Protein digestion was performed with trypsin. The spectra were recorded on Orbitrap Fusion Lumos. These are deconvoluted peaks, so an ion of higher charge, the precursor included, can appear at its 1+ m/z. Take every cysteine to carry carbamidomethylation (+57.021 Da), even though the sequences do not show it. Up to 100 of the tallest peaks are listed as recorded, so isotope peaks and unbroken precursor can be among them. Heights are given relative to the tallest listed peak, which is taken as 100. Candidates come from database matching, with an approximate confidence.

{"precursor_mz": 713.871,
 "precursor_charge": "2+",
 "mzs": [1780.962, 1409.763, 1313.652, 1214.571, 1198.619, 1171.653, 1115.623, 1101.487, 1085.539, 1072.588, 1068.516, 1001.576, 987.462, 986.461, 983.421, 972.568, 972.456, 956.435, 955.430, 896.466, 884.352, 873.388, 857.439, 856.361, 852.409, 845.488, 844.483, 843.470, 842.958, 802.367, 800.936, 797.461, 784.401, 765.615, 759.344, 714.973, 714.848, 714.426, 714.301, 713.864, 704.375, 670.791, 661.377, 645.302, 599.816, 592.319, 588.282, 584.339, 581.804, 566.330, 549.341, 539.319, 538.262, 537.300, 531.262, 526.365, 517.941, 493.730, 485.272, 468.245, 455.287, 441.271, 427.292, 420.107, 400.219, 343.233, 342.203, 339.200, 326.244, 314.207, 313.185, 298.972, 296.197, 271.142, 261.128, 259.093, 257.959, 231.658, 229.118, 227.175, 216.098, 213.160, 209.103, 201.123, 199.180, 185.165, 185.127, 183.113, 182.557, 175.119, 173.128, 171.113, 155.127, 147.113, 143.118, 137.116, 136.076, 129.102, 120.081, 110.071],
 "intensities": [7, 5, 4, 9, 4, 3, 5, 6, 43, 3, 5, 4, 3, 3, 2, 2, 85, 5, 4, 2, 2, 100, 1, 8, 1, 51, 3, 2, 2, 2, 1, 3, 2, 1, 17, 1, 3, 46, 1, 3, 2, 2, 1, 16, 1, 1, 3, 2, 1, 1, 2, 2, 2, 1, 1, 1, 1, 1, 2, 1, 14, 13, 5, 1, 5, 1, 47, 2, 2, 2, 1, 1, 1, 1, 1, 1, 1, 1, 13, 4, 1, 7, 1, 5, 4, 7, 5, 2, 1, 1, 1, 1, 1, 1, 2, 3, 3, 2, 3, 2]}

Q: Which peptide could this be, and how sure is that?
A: IDILVNNGGMSQR[Label:13C(6)15N(4)] (prob. 99%)

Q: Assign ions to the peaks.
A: [(185.127, "y1"), (185.165, "internal LV-CO"), (199.180, "internal IL-CO"), (201.123, "a2"), (213.160, "internal LV"), (216.098, "internal SQ"), (227.175, "internal IL"), (229.118, "b2"), (313.185, "y2"), (314.207, "a3"), (326.244, "internal ILV"), (342.203, "b3"), (400.219, "y3"), (427.292, "a4"), (441.271, "internal DILV"), (455.287, "b4"), (531.262, "y4"), (588.282, "y5"), (599.816, "y11 2+"), (645.302, "y6"), (759.344, "y7"), (856.361, "y8-NH3"), (873.388, "y8"), (955.430, "y9-NH3"), (956.435, "y9-NH3 iso1"), (972.456, "y9"), (1068.516, "y10-NH3"), (1085.539, "y10"), (1198.619, "y11"), (1313.652, "y12")]